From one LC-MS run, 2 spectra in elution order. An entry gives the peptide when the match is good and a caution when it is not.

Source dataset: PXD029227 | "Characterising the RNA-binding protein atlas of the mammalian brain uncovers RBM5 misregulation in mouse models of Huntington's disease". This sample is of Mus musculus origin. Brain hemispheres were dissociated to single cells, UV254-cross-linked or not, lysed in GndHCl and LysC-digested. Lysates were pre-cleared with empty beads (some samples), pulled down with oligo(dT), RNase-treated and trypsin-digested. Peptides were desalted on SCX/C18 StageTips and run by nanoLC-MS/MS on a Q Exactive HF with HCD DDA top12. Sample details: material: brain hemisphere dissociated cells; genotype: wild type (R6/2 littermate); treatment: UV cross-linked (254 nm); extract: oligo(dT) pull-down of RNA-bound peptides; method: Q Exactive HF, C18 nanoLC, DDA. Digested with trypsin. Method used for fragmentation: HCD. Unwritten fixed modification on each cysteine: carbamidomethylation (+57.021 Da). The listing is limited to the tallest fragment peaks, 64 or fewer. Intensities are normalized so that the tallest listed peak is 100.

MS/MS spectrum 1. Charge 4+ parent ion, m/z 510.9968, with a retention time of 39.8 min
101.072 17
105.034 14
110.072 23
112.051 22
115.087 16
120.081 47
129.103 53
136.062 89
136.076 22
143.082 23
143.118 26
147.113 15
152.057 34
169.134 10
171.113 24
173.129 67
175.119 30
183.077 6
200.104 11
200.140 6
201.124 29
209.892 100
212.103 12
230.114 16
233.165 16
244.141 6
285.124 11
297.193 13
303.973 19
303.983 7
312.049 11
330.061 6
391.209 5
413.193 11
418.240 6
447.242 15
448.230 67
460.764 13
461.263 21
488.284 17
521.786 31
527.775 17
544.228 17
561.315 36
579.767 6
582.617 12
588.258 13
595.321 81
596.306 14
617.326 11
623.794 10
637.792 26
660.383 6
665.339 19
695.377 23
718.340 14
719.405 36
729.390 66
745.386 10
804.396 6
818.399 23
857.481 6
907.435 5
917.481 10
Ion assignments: no assignments
Suggested sequence: unidentified

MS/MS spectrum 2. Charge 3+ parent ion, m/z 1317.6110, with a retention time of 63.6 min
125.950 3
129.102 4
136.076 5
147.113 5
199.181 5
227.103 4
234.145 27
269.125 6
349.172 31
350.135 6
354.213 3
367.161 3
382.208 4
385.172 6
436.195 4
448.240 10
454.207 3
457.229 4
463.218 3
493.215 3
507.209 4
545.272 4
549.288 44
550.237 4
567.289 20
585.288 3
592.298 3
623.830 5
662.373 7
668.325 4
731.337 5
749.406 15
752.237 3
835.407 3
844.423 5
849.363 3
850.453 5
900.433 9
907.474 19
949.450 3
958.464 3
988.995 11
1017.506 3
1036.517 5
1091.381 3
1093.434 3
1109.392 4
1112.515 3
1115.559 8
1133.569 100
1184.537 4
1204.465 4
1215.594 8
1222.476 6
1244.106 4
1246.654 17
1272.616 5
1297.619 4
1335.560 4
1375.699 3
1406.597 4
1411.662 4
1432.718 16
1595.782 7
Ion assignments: no assignments
Suggested sequence: unidentified